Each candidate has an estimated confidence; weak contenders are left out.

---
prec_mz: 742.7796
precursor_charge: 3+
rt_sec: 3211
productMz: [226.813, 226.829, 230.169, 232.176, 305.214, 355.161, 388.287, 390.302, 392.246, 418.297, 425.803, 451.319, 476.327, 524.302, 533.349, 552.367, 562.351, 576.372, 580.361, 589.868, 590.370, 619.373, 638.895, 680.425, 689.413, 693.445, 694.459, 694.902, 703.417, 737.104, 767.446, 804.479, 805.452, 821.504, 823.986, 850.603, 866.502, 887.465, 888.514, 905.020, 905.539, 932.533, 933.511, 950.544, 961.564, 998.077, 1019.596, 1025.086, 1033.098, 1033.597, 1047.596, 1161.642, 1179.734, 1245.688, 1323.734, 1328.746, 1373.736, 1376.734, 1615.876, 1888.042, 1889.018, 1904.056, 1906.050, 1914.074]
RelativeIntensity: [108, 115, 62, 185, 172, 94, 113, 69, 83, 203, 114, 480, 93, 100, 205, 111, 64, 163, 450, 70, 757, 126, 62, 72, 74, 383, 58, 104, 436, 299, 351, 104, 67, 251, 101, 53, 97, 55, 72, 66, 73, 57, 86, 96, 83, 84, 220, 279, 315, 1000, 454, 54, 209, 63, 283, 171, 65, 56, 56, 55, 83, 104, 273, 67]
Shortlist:
  [+304.2071]-LK[+304.2071]TNNPEQLEK[+304.2071], firm, 99%
Mods: a TMTpro tag on the N-terminus, a TMTpro tag on K2 and a TMTpro tag on K11; Precursor error: -1.4 ppm; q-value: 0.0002
Ions assigned: {"y1": 451.319, "y2": 580.361, "y3": 693.445, "y4": 821.504, "y5": 950.544, "y6": 1047.596, "y6++": 524.302, "y7": 1161.642, "y9": 1376.734, "y10++": 905.020, "b1": 418.297, "b2": 850.603, "b2++": 425.803, "b3++": 476.327, "b4++": 533.349, "b5": 1179.734, "b5++": 590.370, "b6++": 638.895, "b7++": 703.417, "b8++": 767.446, "b9++": 823.986, "b10++": 888.514, "y2-H2O": 562.351, "y4-NH3": 804.479, "y5-H2O": 932.533, "y5-NH3": 933.511, "b7-NH3++": 694.902, "a1": 390.302, "precursor-NH3+++": 737.104, "internal PEQ": 355.161, "whole tag": 305.214}
Probable co-eluting peptide: [+304.2071]-SVQWQTK[+304.2071], charge 2, m/z 742.94; its peaks: y2 552.367, b3 619.373, y3 680.425, b4 805.452, y4 866.502

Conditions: Digest: trypsin. Data acquired on Orbitrap Fusion Lumos.